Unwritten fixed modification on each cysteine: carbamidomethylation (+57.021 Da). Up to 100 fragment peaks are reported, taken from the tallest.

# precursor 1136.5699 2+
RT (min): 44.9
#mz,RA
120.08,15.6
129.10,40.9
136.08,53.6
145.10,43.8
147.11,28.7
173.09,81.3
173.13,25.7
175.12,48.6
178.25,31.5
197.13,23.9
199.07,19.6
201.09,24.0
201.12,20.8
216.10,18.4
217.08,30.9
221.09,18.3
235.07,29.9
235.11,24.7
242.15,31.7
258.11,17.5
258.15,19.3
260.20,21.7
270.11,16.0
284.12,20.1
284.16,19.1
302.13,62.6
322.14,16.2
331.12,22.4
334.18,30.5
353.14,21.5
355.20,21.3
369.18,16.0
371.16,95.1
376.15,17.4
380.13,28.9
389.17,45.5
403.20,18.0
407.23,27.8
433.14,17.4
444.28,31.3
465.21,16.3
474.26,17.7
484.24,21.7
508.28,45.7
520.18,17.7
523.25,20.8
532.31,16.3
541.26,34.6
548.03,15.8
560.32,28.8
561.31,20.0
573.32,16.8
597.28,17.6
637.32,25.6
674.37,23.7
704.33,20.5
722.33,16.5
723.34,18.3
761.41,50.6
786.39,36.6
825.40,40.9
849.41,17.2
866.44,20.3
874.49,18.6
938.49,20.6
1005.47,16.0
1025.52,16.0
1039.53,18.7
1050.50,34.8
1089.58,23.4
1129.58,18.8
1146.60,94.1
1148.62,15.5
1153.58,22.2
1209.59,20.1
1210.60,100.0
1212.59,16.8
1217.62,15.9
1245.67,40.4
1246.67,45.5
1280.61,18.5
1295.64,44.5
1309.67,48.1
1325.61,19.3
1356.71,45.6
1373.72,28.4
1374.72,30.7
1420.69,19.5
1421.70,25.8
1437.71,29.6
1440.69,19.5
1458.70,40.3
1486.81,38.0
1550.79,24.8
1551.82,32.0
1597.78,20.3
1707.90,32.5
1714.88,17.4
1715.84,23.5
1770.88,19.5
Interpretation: TAESIGYIQVGNTLSTETM[Oxidation]LK
ID confidence: secure, 99%
Molecular formula: C97H162N24O36S; Precursor mass error: -2.3 ppm; Share of listed intensity explained: 54%; Bond coverage: 17 of 20; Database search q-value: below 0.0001; Order not fixed by the main ion series: T1-A2, G6-Y7, S15-T16
Annotated peaks:
| m/z | ion |
|---|---|
| 129.10 | y1-H2O+ |
| 136.08 | immonium Y |
| 145.10 | a2+ |
| 147.11 | y1+ |
| 173.09 | b2+ |
| 258.15 | int(SIG) |
| 260.20 | y2+ |
| 284.12 | b3-H2O+ |
| 302.13 | b3+ |
| 334.18 | int(IGY) |
| 371.16 | b4-H2O+ |
| 389.17 | b4+ |
| 407.23 | y3+ |
| 444.28 | y4-CH4SO+ |
| 484.24 | b5-H2O+ |
| 508.28 | y4+ |
| 541.26 | b6-H2O+ |
| 573.32 | y5-CH4SO+ |
| 597.28 | y11-NH3++ |
| 637.32 | y5+ |
| 674.37 | y6-CH4SO+ |
| 704.33 | b7-H2O+ |
| 722.33 | b7+ |
| 761.41 | y7-CH4SO+ |
| 825.40 | y7+ |
| 874.49 | y8-CH4SO+ |
| 938.49 | y8+ |
| 1039.53 | y9+ |
| 1089.58 | y10-CH4SO+ |
| 1146.60 | y11-CH4SO+ |
| 1153.58 | y10+ |
| 1210.60 | y11+ |
| 1245.67 | y12-CH4SO+ |
| 1246.67 | y12-CH4SO+ isotope |
| 1309.67 | y12+ |
| 1373.72 | y13-CH4SO+ |
| 1374.72 | y13-CH4SO+ isotope |
| 1420.69 | y13-NH3+ |
| 1421.70 | y13-NH3+ isotope |
| 1437.71 | y13+ |
| 1486.81 | y14-CH4SO+ |
| 1770.88 | y16+ |

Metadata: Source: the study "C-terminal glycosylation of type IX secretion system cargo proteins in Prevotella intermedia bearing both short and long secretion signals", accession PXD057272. The sample material stems from Prevotella intermedia ATCC 25611 = DSM 20706. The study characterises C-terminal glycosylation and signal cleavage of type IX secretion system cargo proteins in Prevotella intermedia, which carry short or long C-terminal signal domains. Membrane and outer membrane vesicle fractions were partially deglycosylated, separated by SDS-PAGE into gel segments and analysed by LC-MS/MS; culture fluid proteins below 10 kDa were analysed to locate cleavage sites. The sample: strain: ATCC 25611; medium: brain-heart infusion and tryptic soy broth with hemin, vitamin K and cysteine; time: 24 h growth. The enzyme used for digestion was trypsin. Spectrometer: Orbitrap Fusion Lumos.